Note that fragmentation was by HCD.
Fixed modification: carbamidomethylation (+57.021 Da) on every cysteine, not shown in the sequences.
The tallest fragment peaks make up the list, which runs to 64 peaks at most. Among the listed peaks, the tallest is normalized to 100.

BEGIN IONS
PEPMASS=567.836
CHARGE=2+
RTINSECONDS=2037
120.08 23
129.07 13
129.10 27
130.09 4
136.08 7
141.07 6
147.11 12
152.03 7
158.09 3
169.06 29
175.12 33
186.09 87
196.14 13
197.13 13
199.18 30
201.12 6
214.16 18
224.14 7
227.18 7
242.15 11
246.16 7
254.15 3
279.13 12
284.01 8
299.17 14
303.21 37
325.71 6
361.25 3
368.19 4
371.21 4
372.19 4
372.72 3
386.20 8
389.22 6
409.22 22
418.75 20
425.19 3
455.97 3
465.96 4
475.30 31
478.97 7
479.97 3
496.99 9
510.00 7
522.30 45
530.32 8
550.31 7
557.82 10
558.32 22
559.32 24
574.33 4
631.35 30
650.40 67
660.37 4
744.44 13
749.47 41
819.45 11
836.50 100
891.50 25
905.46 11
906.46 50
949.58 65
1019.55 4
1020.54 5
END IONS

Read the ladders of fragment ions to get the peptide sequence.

Precursor m/z = 567.836, charge = 2+, neutral mass = 1133.657 Da.

The y ladder begins at 19.018 (water plus a proton) and is read from the C-terminus:
y1 175.12: +156.10 = R
y2 246.16: +71.04 = A
y3 409.22: +163.06 = Y
y4 522.30: +113.08 = L/I
y5 650.40: +128.10 = K
y6 749.47: +99.07 = V
y7 836.50: +87.03 = S
y8 949.58: +113.08 = L/I
Remainder from the last y ion to MH+: 185.08 = possibly A + N, or G + Q (order not shown)

Series: b; read from: N-terminus; start: a proton (1.007):
b2 186.09: +185.08 = possibly A + N, or G + Q (order not shown)
b3 299.17: +113.08 = L/I
b4 386.20: +87.03 = S

So far the sequence reads {185.08}LSVKLYAR, with masses in place of the unread parts. L = Leu or Ile.

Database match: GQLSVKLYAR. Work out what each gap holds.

The gap of 185.08 is GQ, calculated 185.080.
The peptide's calculated mass is 1133.656 Da.

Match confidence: 0.99
Peak annotations:
136.08 immonium Y
158.09 a2
169.06 b2-NH3
175.12 y1
186.09 b2
201.12 int(LS)
214.16 int(QL-CO)
242.15 int(QL)
246.16 y2
299.17 b3
325.71 y5^2+
368.19 b4-H2O
386.20 b4
409.22 y3
418.75 y7^2+
475.30 y8^2+
522.30 y4
530.32 y9-H2O^2+
559.32 p-NH3^2+
650.40 y5
749.47 y6
836.50 y7
949.58 y8